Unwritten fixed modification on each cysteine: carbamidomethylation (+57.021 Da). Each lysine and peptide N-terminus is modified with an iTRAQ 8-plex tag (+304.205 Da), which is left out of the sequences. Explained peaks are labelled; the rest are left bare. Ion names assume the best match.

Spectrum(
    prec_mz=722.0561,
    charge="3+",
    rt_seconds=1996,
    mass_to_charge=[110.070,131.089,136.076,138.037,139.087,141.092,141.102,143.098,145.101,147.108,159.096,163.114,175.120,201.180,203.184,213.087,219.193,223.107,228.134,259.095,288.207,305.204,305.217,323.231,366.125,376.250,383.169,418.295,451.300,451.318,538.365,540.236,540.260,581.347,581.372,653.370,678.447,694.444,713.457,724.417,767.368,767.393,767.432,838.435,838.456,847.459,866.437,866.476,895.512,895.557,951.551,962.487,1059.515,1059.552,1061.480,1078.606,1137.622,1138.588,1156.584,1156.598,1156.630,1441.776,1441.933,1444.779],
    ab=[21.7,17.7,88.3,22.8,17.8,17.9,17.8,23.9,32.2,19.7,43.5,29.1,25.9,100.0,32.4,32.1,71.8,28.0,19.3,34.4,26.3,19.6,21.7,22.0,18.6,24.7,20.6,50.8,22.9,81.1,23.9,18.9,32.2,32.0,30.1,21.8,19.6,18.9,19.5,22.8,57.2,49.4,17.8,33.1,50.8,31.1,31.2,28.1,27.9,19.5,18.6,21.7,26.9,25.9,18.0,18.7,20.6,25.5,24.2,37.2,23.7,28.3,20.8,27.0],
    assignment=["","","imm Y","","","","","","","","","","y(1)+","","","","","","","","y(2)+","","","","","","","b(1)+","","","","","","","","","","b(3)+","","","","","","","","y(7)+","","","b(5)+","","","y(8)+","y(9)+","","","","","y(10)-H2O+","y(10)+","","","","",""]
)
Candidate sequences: {"IYISNLPPDVTTEELR": "90%"}
Mods: only the fixed ones
Elemental formula: C90[13C]7H158N23[15N]O31
Theoretical neutral mass: 2163.1730 Da
Intensity explained: 19%
Bonds covered: 9 of 15
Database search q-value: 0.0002
Protein: Transcription initiation factor TFIID subunit 15b (Ahy_B01g051716, A0A445AMM9)
Precursor neutral mass: 2163.146 Da
Order taken from the database: Y2-I3, S4-N5, V10-E14

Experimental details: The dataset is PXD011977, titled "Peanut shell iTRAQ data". Species of origin: Arachis hypogaea. The sample: run type: fraction series; material: shell; extract: high-pH reversed-phase peptide fraction; itraq channels: mixed treatment conditions. Proteins were proteolysed with trypsin. For these measurements the instrument was TripleTOF 5600.